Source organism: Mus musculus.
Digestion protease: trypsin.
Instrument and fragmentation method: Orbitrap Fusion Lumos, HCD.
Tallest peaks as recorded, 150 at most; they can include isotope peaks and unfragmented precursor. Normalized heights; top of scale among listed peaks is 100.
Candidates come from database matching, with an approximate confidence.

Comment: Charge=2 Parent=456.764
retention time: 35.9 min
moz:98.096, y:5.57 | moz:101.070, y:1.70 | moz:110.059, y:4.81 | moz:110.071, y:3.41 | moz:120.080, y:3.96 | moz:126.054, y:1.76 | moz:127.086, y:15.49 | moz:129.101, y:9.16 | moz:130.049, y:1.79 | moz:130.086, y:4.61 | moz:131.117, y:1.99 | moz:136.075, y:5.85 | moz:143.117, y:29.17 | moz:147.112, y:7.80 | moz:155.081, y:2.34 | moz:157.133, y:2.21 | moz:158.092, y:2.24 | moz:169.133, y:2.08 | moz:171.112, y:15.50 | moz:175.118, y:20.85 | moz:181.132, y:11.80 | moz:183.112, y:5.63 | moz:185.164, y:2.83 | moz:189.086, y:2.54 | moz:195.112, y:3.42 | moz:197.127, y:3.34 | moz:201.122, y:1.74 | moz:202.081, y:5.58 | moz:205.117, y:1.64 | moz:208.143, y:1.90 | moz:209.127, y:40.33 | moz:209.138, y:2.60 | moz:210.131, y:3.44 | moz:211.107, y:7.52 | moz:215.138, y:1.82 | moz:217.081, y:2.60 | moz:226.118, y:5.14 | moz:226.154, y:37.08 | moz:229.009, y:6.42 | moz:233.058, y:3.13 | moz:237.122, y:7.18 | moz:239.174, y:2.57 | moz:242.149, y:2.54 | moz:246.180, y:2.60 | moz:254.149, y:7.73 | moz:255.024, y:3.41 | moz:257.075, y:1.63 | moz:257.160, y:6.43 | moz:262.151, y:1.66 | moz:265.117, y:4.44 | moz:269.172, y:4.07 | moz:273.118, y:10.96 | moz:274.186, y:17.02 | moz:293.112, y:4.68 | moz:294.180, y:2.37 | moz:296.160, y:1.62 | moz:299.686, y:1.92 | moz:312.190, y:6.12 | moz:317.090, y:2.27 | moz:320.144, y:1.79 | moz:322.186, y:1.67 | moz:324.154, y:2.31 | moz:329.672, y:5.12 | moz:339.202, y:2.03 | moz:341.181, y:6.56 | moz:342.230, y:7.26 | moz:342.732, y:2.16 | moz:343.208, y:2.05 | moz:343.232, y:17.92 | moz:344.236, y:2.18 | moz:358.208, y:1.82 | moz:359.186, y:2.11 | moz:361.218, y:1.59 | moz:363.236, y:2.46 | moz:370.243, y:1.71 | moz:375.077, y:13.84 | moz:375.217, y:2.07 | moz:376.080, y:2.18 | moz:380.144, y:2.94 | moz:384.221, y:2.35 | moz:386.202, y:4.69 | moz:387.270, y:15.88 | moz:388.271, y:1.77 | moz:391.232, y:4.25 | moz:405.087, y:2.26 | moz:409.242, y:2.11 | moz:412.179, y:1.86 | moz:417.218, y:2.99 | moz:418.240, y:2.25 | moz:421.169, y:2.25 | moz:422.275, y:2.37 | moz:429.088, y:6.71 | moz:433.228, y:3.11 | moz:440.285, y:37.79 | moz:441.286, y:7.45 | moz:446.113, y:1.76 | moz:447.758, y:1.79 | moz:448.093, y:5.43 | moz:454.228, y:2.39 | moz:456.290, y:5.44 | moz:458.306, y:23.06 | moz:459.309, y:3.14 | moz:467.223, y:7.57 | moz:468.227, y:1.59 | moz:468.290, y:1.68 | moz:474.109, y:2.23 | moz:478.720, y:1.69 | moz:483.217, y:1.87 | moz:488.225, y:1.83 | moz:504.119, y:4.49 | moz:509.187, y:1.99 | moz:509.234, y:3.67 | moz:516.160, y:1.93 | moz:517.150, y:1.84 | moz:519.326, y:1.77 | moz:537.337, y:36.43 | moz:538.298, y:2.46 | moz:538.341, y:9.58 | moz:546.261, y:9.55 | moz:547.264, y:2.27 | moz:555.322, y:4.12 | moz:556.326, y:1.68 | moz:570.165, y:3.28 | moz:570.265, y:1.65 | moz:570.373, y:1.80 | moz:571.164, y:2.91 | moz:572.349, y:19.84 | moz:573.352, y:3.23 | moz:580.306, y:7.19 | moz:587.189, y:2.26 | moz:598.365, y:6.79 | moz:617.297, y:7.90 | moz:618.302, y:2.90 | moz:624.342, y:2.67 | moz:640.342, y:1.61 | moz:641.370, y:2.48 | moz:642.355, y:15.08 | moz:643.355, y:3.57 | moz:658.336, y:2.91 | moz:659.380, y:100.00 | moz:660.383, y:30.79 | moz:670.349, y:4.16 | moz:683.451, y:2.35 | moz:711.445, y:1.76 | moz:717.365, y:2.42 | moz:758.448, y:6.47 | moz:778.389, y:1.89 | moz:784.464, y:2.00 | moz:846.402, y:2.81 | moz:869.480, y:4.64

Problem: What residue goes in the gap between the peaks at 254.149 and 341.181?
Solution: The gap is 87.032, which matches serine (S), residue mass 87.032.

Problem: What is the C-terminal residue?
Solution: Arginine (R)

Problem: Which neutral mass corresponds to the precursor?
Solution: From (m/z − 1.00728) × 2 we get 911.513 Da.

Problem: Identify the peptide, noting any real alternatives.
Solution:
1) [+26.0157]-QVSNAIVR (confidence 85%)

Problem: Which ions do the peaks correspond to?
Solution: 175.118 y1; 274.186 y2; 387.270 y3; 572.349 y5; 659.380 y6; 758.448 y7; 155.081 b1; 254.149 b2; 341.181 b3; 158.092 y1-NH3; 257.160 y2-NH3; 370.243 y3-NH3; 555.322 y5-NH3; 641.370 y6-H2O; 642.355 y6-NH3; 237.122 b2-NH3; 324.154 b3-NH3; 509.234 b5-NH3; 127.086 a1; 226.154 a2; 447.758 parent-H2O^2; 273.118 int. SNA; 386.202 int. SNAI; 101.070 imm Q; 388.271 y3 iso1; 556.326 y5-NH3 iso1; 573.352 y5 iso1; 643.355 y6-NH3 iso1; 660.383 y6 iso1

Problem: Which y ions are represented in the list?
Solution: y1, y2, y3, y5, y6 and y7.

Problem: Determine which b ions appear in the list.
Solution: b1, b2 and b3.

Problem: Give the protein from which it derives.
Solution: Myeloperoxidase (Mpo, P11247), residues 203 to 210.

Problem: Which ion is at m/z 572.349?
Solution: m/z 572.349, ion y5, the last 5 residues (NAIVR), charge 1+.